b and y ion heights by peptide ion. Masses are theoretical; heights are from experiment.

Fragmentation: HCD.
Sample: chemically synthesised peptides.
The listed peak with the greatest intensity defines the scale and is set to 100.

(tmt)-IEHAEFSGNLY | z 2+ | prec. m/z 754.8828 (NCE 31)
-----
(182.081, 3) [y1],
(295.165, 6) [y2],
(343.254, 3) [b1],
(405.221, 55) [b5(2+)],
(472.297, 13) [b2],
(478.756, 39) [b6(2+)],
(522.272, 25) [b7(2+)],
(550.782, 30) [b8(2+)],
(607.804, 100) [b9(2+)],
(609.356, 27) [b3],
(664.346, 30) [b10(2+)],
(680.393, 22) [b4],
(700.330, 1) [y6],
(809.435, 40) [b5],
(956.504, 16) [b6],
(1043.536, 6) [b7],
(1100.557, 7) [b8],
(1214.600, 12) [b9]
-----

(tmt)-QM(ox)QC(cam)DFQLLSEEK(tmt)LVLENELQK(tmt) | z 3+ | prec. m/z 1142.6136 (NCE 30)
-----
(358.229, 20) [b1],
(376.276, 80) [y1],
(504.334, 40) [y2],
(617.418, 40) [y3],
(836.524, 40) [y10(2+)],
(860.504, 60) [y5],
(901.045, 40) [y11(2+)],
(908.380, 40) [b5],
(965.567, 20) [y12(2+)],
(989.547, 60) [y6],
(1009.083, 40) [y13(2+)],
(1056.529, 60) [b13(2+)],
(1065.625, 40) [y14(2+)],
(1102.631, 100) [y7],
(1113.071, 60) [b14(2+)],
(1162.605, 80) [b15(2+)],
(1201.699, 40) [y8],
(1219.147, 40) [b16(2+)],
(1259.730, 80) [y17(2+)],
(1283.668, 40) [b17(2+)],
(1314.783, 40) [y9],
(1397.259, 20) [y19(2+)],
(1405.211, 20) [b19(2+)],
(1461.753, 40) [b20(2+)]
-----

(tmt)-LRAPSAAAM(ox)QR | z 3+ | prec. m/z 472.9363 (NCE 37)
-----
(175.119, 89) [y1],
(250.181, 68) [b2(2+)],
(285.700, 13) [b3(2+)],
(303.178, 46) [y2],
(334.226, 5) [b4(2+)],
(343.254, 20) [b1],
(377.742, 14) [b5(2+)],
(413.261, 27) [b6(2+)],
(448.779, 66) [b7(2+)],
(450.213, 4) [y3],
(484.298, 100) [b8(2+)],
(521.250, 11) [y4],
(557.816, 13) [b9(2+)],
(592.287, 13) [y5],
(621.845, 4) [b10(2+)],
(663.324, 10) [y6],
(750.356, 11) [y7],
(825.514, 7) [b6],
(847.409, 4) [y8],
(896.552, 11) [b7],
(967.589, 14) [b8]
-----

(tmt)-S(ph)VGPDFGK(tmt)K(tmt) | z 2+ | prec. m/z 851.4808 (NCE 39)
-----
(376.276, 70) [y1],
(397.169, 36) [b1],
(469.315, 65) [y4(2+)],
(526.829, 5) [y5(2+)],
(553.258, 7) [b3],
(575.355, 30) [y6(2+)],
(603.866, 30) [y7(2+)],
(653.400, 10) [y8(2+)],
(733.534, 22) [y2],
(765.338, 8) [b5],
(790.555, 41) [y3],
(937.624, 100) [y4],
(1052.651, 11) [y5],
(1149.703, 28) [y6],
(1206.725, 36) [y7],
(1305.793, 11) [y8]
-----

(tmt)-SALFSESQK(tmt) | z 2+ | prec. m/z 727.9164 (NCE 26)
-----
(317.202, 38) [b1],
(376.276, 50) [y1],
(388.239, 56) [b2],
(501.323, 100) [b3],
(504.334, 26) [y2],
(591.366, 83) [y3],
(648.392, 85) [b4],
(720.409, 46) [y4],
(807.441, 83) [y5],
(864.466, 63) [b6],
(951.498, 19) [b7],
(954.509, 88) [y6],
(1067.593, 36) [y7],
(1079.557, 22) [b8],
(1138.631, 33) [y8]
-----

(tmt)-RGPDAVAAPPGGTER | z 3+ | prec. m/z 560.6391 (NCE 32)
-----
(175.119, 12) [y1],
(222.150, 2) [b2(2+)],
(308.656, 15) [y6(2+)],
(328.190, 100) [b4(2+)],
(357.182, 94) [y7(2+)],
(363.708, 17) [b5(2+)],
(386.271, 1) [b1],
(392.701, 2) [y8(2+)],
(413.243, 28) [b6(2+)],
(448.761, 70) [b7(2+)],
(462.231, 1) [y4],
(484.280, 96) [b8(2+)],
(519.252, 8) [y5],
(532.806, 15) [b9(2+)],
(609.843, 2) [b11(2+)],
(616.305, 57) [y6],
(638.354, 4) [b12(2+)],
(655.372, 5) [b4],
(688.878, 3) [b13(2+)],
(713.358, 74) [y7],
(726.410, 4) [b5],
(753.399, 8) [b14(2+)],
(784.395, 15) [y8],
(825.478, 6) [b6],
(855.432, 17) [y9],
(896.515, 11) [b7],
(954.500, 4) [y10],
(967.552, 35) [b8],
(1025.537, 31) [y11]
-----

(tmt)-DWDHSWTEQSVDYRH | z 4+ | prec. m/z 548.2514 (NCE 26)
-----
(156.077, 18) [y1],
(238.124, 19) [y3(2+)],
(295.638, 13) [y4(2+)],
(312.178, 4) [y2],
(345.172, 11) [y5(2+)],
(388.688, 10) [y6(2+)],
(392.185, 16) [b4(2+)],
(435.701, 18) [b5(2+)],
(452.717, 4) [y7(2+)],
(475.241, 37) [y3],
(515.567, 2) [y12(3+)],
(517.239, 1) [y8(2+)],
(528.740, 10) [b6(2+)],
(531.276, 1) [b2],
(567.762, 7) [y9(2+)],
(579.264, 22) [b7(2+)],
(590.268, 100) [y4],
(615.936, 1) [y14(3+)],
(643.786, 59) [b8(2+)],
(646.303, 17) [b3],
(660.802, 6) [y10(2+)],
(678.976, 8) [b14(3+)],
(689.337, 21) [y5],
(704.318, 9) [y11(2+)],
(707.815, 34) [b9(2+)],
(751.331, 26) [b10(2+)],
(776.369, 26) [y6],
(783.362, 5) [b4],
(858.379, 4) [b12(2+)],
(870.394, 3) [b5],
(904.427, 3) [y7],
(1033.470, 1) [y8]
-----

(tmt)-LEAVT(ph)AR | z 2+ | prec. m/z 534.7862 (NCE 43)
-----
(175.119, 100) [y1],
(246.156, 28) [y2],
(343.254, 30) [b1],
(472.297, 56) [b2],
(543.334, 60) [b3],
(642.402, 22) [b4]
-----

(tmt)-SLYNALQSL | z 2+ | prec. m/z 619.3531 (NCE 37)
-----
(132.102, 16) [y1],
(219.134, 18) [y2],
(317.202, 9) [b1],
(347.193, 3) [y3],
(430.286, 30) [b2],
(593.350, 30) [b3],
(707.393, 85) [b4],
(778.430, 100) [b5],
(891.514, 26) [b6],
(1019.572, 4) [b7]
-----

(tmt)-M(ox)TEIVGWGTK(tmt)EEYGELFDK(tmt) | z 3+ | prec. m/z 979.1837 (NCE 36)
-----
(376.276, 100) [y1],
(377.206, 9) [b1],
(478.253, 2) [b2],
(491.303, 15) [y2],
(607.296, 11) [b3],
(638.371, 20) [y3],
(720.380, 10) [b4],
(751.455, 17) [y4],
(789.442, 4) [b10(2+)],
(819.448, 8) [b5],
(853.963, 3) [b11(2+)],
(858.466, 13) [y10(2+)],
(876.470, 4) [b6],
(880.498, 6) [y5],
(908.990, 6) [y11(2+)],
(918.484, 5) [b12(2+)],
(937.519, 46) [y6],
(1000.016, 3) [b13(2+)],
(1028.527, 2) [b14(2+)],
(1030.541, 11) [y13(2+)],
(1059.051, 35) [y14(2+)],
(1062.549, 3) [b7],
(1093.048, 4) [b15(2+)],
(1100.583, 23) [y7],
(1108.586, 20) [y15(2+)],
(1119.571, 1) [b8],
(1149.590, 3) [b16(2+)],
(1165.128, 13) [y16(2+)],
(1229.625, 41) [y8],
(1280.173, 15) [y18(2+)],
(1715.926, 2) [y10],
(1873.995, 2) [y12]
-----

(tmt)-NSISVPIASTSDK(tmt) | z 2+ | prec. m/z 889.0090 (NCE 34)
-----
(344.213, 17) [b1],
(376.276, 72) [y1],
(431.245, 30) [b2],
(491.303, 6) [y2],
(524.298, 2) [y8(2+)],
(544.329, 34) [b3],
(578.335, 11) [y3],
(631.361, 72) [b4],
(679.382, 9) [y4],
(730.430, 72) [b5],
(766.414, 17) [y5],
(827.482, 3) [b6],
(837.452, 20) [y6],
(940.567, 8) [b7],
(950.536, 3) [y7],
(1011.604, 7) [b8],
(1047.588, 100) [y8],
(1098.636, 3) [b9],
(1146.657, 7) [y9],
(1233.689, 19) [y10],
(1346.773, 4) [y11],
(1401.742, 8) [b12],
(1433.805, 4) [y12]
-----

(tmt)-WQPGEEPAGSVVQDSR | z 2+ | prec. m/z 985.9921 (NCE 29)
-----
(175.119, 7) [y1],
(262.151, 68) [y2],
(377.178, 3) [y3],
(416.250, 38) [b1],
(505.237, 2) [y4],
(544.308, 99) [b2],
(604.305, 6) [y5],
(714.342, 3) [y14(2+)],
(778.371, 3) [y15(2+)],
(827.425, 16) [b5],
(847.427, 3) [y8],
(956.468, 36) [b6],
(1015.517, 42) [y10],
(1124.557, 3) [b8],
(1144.559, 14) [y11],
(1268.611, 3) [b10],
(1330.623, 3) [y13],
(1367.679, 8) [b11],
(1427.676, 100) [y14],
(1466.748, 3) [b12],
(1555.735, 12) [y15],
(1709.833, 33) [b14]
-----